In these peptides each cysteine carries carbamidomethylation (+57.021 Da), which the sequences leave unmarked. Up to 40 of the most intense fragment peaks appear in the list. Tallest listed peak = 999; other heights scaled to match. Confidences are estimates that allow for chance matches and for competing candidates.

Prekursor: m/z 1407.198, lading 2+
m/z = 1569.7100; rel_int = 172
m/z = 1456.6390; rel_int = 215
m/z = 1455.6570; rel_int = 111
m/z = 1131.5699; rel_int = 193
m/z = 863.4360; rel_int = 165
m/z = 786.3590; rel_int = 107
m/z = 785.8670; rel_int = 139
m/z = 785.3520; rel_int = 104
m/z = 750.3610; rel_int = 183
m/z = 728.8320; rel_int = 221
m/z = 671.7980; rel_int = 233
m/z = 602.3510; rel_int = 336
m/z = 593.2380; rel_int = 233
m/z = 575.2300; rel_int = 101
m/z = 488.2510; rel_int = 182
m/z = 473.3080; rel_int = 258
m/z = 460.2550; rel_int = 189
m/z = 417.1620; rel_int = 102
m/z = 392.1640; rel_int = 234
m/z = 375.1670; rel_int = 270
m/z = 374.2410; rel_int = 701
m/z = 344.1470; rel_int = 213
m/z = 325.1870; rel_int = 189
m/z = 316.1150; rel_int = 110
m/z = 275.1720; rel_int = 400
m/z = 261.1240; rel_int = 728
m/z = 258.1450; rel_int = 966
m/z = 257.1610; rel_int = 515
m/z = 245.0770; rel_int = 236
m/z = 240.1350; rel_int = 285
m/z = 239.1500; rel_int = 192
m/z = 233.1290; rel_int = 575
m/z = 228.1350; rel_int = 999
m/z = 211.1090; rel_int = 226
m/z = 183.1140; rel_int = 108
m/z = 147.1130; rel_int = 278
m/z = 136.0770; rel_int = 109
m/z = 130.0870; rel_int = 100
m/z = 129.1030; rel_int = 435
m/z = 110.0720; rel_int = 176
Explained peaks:
147.11,y1 +K
275.17,y2 +Q
374.24,y3 +V
473.31,y4 +V
602.35,y5 +E
228.14,b2 +IN
325.19,b3 +P
488.25,b4 +Y
1456.64,b12
1569.71,b13 +L
129.10,y1-H2O
130.09,y1-NH3
257.16,y2-H2O
258.15,y2-NH3
211.11,b2-NH3
460.26,a4
233.13,int. PY-CO
245.08,int. DE
261.12,int. PY
316.12,int. EAD
344.15,int. DEV
375.17,int. NPY
392.16,int. PYM
417.16,int. TEAD
593.24,int. PYMSN
750.36,int. PCHIEL
110.07,Imm-H
136.08,Imm-Y
Match: INPYMSNPCHIELILTEADEVVQK - 90%
Chemical formula: C123H197N31O40S2
Monoisotopic mass: 2812.3776 Da
Intensity explained: 83%
Bonds covered: 10 of 23
Protein match: Large ribosomal subunit protein uL22 (rpl-17, Q9HE25)
Residues: 136-159
Species: Neurospora crassa
Neutral mass: 2812.381 Da
Stretches of unproven order: I1-N2, M5-E12, I14-D19

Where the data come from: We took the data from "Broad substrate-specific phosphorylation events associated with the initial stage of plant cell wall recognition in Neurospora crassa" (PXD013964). The biological material was derived from Neurospora crassa. Sample details: strain: FGSC 2489; genotype: wild type; medium: Vogel's salts, pre-grown on 2% sucrose; treatment: cellobiose; dose: 0.5%; time: 2 minute. Enzyme used for proteolysis: trypsin. Acquired on Q Exactive.